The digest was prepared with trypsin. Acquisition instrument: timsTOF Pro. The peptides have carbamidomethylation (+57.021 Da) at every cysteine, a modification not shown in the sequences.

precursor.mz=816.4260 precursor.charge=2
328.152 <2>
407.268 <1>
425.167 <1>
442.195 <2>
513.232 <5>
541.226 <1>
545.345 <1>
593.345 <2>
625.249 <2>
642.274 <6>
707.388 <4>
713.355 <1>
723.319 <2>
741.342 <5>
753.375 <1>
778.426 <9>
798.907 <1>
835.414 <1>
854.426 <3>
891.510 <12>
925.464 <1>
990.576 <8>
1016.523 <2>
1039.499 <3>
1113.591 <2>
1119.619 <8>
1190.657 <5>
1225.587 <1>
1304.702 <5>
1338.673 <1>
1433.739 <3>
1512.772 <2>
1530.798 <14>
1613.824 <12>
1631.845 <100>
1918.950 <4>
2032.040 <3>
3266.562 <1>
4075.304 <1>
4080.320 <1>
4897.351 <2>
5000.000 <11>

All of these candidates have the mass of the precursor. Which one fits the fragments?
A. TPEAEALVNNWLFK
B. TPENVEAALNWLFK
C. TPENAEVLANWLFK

C - TPENAEVLANWLFK. Count the b and y ions that match: 11 for A, 15 for B and 21 for C.

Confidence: 99%
Assignments: 328.152: b3, 407.268: y3, 425.167: b4-NH3, 442.195: b4, 513.232: b5, 541.226: int. PENAE, 593.345: y4, 625.249: b6-NH3, 642.274: b6, 707.388: y5, 741.342: b7, 778.426: y6, 854.426: b8, 891.510: y7, 925.464: b9, 990.576: y8, 1039.499: b10, 1119.619: y9, 1190.657: y10, 1225.587: b11, 1304.702: y11, 1338.673: b12, 1433.739: y12, 1530.798: y13, 1631.845: parent